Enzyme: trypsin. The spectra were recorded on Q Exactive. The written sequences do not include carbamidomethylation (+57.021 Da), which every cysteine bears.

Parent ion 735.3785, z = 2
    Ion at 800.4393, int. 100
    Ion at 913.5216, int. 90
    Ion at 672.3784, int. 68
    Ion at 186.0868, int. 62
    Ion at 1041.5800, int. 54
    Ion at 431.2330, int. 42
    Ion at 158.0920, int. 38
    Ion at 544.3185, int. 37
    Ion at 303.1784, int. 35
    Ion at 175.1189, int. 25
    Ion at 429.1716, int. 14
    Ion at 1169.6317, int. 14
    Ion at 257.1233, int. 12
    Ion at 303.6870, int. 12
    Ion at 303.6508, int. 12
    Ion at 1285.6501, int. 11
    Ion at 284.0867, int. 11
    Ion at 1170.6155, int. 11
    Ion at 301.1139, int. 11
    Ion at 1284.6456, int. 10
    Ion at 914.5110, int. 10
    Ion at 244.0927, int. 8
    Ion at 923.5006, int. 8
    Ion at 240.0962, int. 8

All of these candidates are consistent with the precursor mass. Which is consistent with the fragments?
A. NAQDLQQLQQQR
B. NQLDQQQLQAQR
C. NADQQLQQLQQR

Option C, NADQQLQQLQQR. Totals of matched b and y ions: 9 for A, 2 for B and 12 for C.

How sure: 0.99
Assigned peaks:
mz,ion
800.44,y6
913.52,y7
672.38,y5
186.09,b2
1041.58,y8
431.23,y3
158.09,a2
544.32,y4
303.18,y2
175.12,y1
429.17,b4
1169.63,y9
257.12,int. QQ
284.09,b3-NH3
301.11,b3
244.09,int. DQ